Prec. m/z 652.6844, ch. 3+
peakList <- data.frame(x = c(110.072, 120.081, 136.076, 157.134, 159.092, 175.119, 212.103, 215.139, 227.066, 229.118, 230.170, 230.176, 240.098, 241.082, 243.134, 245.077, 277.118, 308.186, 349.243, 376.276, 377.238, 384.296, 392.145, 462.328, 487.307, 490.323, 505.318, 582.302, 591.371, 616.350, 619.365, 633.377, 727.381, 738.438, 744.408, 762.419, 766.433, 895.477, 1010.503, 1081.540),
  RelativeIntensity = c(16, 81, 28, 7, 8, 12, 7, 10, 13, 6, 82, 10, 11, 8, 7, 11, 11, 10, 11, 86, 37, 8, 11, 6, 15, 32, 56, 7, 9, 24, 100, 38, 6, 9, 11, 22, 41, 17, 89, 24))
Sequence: (tmt)-FIEFEDALEQEK(tmt)
P(correct): 0.99
Monoisotopic mass: 1955.0294 Da | Intensity explained: 87% | Cleavages seen: 11 of 11 | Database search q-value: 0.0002 | Taxon: Homo sapiens
Peak annotations: immonium F at 120.081, internal IE-CO at 215.139, internal ED-H2O at 227.066, intact tag at 230.170, internal IE at 243.134, internal ED at 245.077, internal EF at 277.118, y3-H2O++ at 308.186, a1 at 349.243, y1 at 376.276, b1 at 377.238, internal FED at 392.145, a2 at 462.328, y2-H2O at 487.307, b2 at 490.323, y2 at 505.318, a3 at 591.371, y3-NH3 at 616.350, b3 at 619.365, y3 at 633.377, a4 at 738.438, y4-H2O at 744.408, y4 at 762.419, b4 at 766.433, b5 at 895.477, b6 at 1010.503, b7 at 1081.540

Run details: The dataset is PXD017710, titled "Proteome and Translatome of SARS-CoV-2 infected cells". Source organism: Homo sapiens. The sample: run type: fraction series; material: cells; fraction: 3. Protease used: trypsin. Instrument used: Q Exactive HF. Fragmentation used: HCD.